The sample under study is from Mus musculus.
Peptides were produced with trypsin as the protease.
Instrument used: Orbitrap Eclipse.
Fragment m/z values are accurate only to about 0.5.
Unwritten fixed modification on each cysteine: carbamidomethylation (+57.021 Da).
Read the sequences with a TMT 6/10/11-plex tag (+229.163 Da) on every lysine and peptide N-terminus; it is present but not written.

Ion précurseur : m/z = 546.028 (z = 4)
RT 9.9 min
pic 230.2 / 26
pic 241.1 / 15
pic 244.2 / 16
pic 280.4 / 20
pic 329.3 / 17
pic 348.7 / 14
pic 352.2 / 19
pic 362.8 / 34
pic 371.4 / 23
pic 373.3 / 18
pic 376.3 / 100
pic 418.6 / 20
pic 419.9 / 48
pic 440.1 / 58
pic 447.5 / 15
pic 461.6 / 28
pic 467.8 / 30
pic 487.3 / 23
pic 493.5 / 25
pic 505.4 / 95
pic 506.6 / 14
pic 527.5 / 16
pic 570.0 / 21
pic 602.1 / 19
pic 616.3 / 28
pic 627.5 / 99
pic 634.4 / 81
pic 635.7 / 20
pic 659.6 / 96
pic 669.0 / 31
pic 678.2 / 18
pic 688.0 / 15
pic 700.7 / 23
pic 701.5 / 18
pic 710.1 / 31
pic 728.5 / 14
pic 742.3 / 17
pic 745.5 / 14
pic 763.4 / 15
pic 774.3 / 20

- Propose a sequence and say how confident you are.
  KHNM(ox)CGDTEEEK
Match confidence: 0.99

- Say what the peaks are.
  b2²⁺ (362.8); y1 (376.3); b3²⁺ (419.9); b7³⁺ (440.1); y2-H2O (487.3); b4²⁺ (493.5); y2 (505.4); b6²⁺ (602.1); y3-H2O (616.3); y3 (634.4); b7²⁺ (659.6); b8²⁺ (710.1); y4-H2O (745.5); y4 (763.4); b9²⁺ (774.3)

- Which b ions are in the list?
  b2, b3, b4, b6, b7, b8 and b9.

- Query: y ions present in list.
  y1, y2, y3 and y4.

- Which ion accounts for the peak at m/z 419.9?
  m/z 419.9 is assigned as b3²⁺, that is, the first 3 residues (KHN), charge 2+.